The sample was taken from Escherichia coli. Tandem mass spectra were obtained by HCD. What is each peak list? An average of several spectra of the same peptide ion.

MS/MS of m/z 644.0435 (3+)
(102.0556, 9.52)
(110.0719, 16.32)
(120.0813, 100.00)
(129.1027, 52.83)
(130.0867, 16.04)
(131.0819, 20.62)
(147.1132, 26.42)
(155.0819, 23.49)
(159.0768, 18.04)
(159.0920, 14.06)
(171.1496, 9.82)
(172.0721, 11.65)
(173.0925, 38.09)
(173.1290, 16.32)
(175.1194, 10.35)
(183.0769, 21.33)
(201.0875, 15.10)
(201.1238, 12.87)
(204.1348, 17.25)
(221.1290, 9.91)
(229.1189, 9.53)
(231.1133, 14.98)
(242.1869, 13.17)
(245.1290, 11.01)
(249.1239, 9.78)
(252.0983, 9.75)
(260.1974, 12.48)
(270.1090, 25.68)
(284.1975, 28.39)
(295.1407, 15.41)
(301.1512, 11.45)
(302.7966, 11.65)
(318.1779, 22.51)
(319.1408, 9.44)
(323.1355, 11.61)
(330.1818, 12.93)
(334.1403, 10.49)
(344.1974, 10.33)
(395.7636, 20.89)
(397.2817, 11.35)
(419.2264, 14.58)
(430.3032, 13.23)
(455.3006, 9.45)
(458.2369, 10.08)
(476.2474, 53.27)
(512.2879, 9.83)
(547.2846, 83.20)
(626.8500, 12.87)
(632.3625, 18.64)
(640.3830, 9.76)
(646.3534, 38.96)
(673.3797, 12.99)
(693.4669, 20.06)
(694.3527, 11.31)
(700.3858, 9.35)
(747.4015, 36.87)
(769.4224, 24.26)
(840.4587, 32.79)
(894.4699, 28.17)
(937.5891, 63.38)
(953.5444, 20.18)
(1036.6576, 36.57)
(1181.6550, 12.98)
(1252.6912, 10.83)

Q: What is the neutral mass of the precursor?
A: By the relation M = (m/z − 1.00728) × 3, M is 1929.109 Da.

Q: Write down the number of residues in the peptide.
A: Residue count: 19.

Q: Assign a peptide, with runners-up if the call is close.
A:
1. LGILKPAPFVFTVAGTNGK | secure

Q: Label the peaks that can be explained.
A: 120.0813 imm(F); 129.1027 y1-H2O; 130.0867 y1-NH3; 131.0819 int GT-CO; 147.1132 y1; 159.0768 int GT; 172.0721 int NG; 173.1290 int TV-CO; 201.1238 int TV; 204.1348 y2; 221.1290 int FT-CO; 231.1133 int FT-H2O; 242.1869 int LK; 245.1290 int PF; 249.1239 int FT; 284.1975 b3; 301.1512 y3-NH3; 318.1779 y3; 344.1974 int PFV; 395.7636 b8(2+); 397.2817 b4; 419.2264 y4; 458.2369 y5-H2O; 476.2474 y5; 512.2879 int PAPFV; 547.2846 y6; 646.3534 y7; 693.4669 b7; 747.4015 y8; 894.4699 y9; 937.5891 b9; 1036.6576 b10

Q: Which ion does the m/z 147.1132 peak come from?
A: m/z: 147.1132 | Ion: y1 | Description: the last residue (K), charge 1+

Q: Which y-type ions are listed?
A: y1, y2, y3, y4, y5, y6, y7, y8 and y9.

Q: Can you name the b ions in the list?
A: b3, b4, b7, b8, b9 and b10.